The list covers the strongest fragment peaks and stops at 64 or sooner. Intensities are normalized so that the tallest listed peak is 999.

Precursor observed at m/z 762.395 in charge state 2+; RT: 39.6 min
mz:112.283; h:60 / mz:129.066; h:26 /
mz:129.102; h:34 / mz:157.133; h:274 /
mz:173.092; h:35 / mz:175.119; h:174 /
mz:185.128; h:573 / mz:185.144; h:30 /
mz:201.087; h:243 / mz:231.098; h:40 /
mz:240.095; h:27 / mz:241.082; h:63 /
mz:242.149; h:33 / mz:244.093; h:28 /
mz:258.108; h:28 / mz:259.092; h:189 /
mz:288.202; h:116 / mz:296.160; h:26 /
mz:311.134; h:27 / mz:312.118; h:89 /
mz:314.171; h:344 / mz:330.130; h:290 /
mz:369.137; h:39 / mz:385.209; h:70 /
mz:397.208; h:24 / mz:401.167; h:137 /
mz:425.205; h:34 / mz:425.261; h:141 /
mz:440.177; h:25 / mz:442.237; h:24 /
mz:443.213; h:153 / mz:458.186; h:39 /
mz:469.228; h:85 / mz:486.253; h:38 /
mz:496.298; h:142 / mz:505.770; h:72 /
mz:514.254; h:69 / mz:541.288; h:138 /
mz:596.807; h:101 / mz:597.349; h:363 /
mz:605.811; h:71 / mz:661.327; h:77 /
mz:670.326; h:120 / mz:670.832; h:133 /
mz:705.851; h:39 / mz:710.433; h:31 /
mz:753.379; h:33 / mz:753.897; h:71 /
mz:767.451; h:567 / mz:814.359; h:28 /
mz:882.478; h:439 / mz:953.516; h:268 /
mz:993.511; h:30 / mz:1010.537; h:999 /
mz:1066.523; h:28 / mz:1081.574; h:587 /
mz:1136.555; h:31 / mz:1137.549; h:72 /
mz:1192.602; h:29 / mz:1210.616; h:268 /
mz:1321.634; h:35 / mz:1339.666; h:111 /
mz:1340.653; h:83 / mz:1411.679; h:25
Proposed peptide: LAEEAGADGITAHLR
Probability correct: 99%
Modified residues: none; Molecular formula: C64H106N20O23; Bond coverage: 14 of 14; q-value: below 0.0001; Observed mass: 1522.775 Da; Residues the ladder does not order: none
What each peak is: 1010.537 -> y10, 1081.574 -> y11, 185.128 -> b2, 767.451 -> y7, 882.478 -> y8, 597.349 -> y5, 314.171 -> b3, 330.130 -> AEE internal, 157.133 -> a2, 953.516 -> y9, 1210.616 -> y12, 201.087 -> AE internal, 259.092 -> EE internal, 175.119 -> y1, 443.213 -> b4, 496.298 -> y4, 425.261 -> y3, 541.288 -> y11++, 401.167 -> AEEA internal, 670.832 -> y13++ M+1, 670.326 -> y13++, 288.202 -> y2, 1339.666 -> y13, 596.807 -> y12-H2O++, 312.118 -> AEE-H2O internal, 661.327 -> y13-H2O++, 505.770 -> y10++, 605.811 -> y12++, 514.254 -> b5, 241.082 -> EE-H2O internal, 231.098 -> EE-CO internal, 705.851 -> y14++, 486.253 -> a5, 173.092 -> TA internal, 425.205 -> b4-H2O, 710.433 -> y6, 993.511 -> y10-NH3, 1192.602 -> y12-H2O, 258.108 -> EAG internal, 244.093 -> GAD internal, 814.359 -> b9, 240.095 -> EAG-H2O internal, 129.066 -> AG internal, 296.160 -> b3-H2O

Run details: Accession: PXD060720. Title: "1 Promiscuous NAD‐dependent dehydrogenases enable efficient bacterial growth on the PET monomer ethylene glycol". The sample under study is from Paracoccus denitrificans SD1. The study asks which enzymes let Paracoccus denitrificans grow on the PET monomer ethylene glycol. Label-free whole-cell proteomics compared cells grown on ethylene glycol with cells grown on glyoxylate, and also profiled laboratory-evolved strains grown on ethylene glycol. The sample: material: cells. Digestion enzyme: trypsin. Spectra from Orbitrap Exploris 480, fragmentation method HCD.